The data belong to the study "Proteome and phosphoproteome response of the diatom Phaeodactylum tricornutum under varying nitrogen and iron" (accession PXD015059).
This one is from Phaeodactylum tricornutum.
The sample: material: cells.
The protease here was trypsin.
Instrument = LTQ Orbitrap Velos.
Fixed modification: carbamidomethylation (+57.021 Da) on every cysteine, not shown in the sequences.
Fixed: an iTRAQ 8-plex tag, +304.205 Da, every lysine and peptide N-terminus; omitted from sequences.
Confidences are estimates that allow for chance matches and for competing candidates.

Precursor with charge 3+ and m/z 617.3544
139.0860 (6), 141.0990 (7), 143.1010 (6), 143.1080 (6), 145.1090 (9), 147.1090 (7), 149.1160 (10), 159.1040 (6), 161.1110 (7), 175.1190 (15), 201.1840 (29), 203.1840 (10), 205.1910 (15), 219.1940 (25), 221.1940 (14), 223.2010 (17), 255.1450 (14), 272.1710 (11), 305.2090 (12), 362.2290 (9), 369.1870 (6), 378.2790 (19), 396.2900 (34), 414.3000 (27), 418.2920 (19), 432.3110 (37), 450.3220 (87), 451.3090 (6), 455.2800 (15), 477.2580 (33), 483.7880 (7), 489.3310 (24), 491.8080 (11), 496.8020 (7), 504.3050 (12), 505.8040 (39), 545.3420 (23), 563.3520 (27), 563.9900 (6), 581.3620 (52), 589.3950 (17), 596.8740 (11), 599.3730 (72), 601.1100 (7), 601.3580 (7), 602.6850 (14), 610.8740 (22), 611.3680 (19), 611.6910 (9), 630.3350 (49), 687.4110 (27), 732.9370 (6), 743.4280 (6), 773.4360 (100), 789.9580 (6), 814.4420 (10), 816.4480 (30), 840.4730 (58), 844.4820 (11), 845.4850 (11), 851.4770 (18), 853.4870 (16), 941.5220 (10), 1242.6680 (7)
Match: GDKTPLPFNPR
Probability: 0.90
Modifications: only the fixed ones
Chemical formula: C70[13C]14H136N22[15N]2O22
Calculated mass: 1849.0671 Da
Precursor error: -13.9 ppm
Explained intensity: 28%
Bond coverage: 9 of 10
Source protein: Homoserine dehydrogenase (PTTT1_LOCUS54765, A0A8J9TFZ9)
Location: 343-353
Taxon: Phaeodactylum tricornutum
Observed mass: 1849.041 Da
Peak assignments: y1 at 175.1190 | y2 at 272.1710 | y5 at 630.3350 | y6 at 743.4280 | y7 at 840.4730 | y8 at 941.5220 | y9²⁺ at 687.4110 | b1 at 362.2290 | b2 at 477.2580 | b3²⁺ at 455.2800 | b4²⁺ at 505.8040 | b6²⁺ at 610.8740 | b8²⁺ at 732.9370 | b9²⁺ at 789.9580 | y2-NH3 at 255.1450 | y3-NH3 at 369.1870 | b4-H2O²⁺ at 496.8020 | p-H2O³⁺ at 611.3680 | p-NH3³⁺ at 611.6910